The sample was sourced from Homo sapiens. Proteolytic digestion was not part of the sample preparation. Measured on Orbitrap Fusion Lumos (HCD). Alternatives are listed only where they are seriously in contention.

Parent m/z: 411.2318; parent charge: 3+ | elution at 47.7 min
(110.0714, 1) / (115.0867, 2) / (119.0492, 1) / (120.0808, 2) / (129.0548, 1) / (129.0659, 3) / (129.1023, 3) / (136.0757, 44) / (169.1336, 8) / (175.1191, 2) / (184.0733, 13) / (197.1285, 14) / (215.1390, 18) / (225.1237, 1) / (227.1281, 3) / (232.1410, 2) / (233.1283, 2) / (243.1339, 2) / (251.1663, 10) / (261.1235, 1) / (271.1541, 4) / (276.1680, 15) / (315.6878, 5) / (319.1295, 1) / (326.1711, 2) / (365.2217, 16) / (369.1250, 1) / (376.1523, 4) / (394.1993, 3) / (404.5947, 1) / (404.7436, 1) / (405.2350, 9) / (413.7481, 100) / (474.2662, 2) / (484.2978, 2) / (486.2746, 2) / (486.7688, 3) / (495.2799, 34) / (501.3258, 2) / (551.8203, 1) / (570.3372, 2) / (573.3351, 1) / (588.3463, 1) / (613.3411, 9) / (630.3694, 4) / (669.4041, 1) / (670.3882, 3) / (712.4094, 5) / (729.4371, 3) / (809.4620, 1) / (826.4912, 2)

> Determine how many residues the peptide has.
It contains 10 residues.

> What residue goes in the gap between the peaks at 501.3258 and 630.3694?
The spacing of 129.0436 matches glutamate (E), whose residue mass is 129.0426.

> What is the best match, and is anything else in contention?
EIYPVEIRGR, near certain, 99%

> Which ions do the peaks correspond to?
- 413.75: y7^2
- 136.08: imm. Y
- 495.28: y8^2
- 215.14: a2
- 365.22: y6^2
- 276.17: y7^3
- 197.13: internal-PV
- 251.17: y4^2
- 613.34: y5-NH3
- 169.13: internal-PV-CO
- 712.41: y6-NH3
- 315.69: y5^2
- 630.37: y5
- 729.44: y6
- 486.77: y8-NH3^2
- 175.12: y1
- 243.13: b2
- 501.33: y4
- 484.30: y4-NH3
- 486.27: y8-H2O^2
- 233.13: internal-YP-CO
- 826.49: y7
- 326.17: internal-PVE
- 232.14: y2
- 551.82: y9^2
- 261.12: internal-YP
- 404.74: y7-H2O^2
- 809.46: y7-NH3
- 225.12: b2-H2O